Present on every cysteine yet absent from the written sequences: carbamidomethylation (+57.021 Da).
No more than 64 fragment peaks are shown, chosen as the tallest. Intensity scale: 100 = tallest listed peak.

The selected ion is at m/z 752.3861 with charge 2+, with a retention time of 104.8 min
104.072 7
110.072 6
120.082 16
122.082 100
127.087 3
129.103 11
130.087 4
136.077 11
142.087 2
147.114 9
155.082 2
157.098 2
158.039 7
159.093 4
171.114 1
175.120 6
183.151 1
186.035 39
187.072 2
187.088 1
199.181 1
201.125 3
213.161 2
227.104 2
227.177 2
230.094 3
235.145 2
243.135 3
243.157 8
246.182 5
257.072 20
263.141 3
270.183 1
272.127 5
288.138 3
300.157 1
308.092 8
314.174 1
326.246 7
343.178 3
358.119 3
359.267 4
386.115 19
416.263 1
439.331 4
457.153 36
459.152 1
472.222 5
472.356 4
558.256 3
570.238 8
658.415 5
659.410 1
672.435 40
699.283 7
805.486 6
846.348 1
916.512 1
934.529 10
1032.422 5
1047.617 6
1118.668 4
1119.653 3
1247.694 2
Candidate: DLADFHADM[+15.9949]LLVK (strong)
Mods: oxidation on M9
Chemical formula: C67H106N16O21S
Mass error: +9.1 ppm
Protein: Putative brca2-interacting transcriptional repressor emsy-like isoform x1 (A0A4D5S7G1)
Residues: 1845-1857
Neutral mass: 1502.758 Da
Labelled peaks:
120.08  imm(F)
129.10  y1-H2O
147.11  y1
110.07  imm(H)
246.18  y2
1032.42  b9
472.36  y4
130.09  y1-NH3
359.27  y3
201.13  a2
300.16  b3

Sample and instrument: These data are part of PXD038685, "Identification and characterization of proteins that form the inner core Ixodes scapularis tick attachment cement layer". The study's record names Ixodes scapularis and Oryctolagus cuniculus. The sample: extract: urea protein extract, trypsin digest. For digestion, trypsin was used. Run on Q Exactive HF.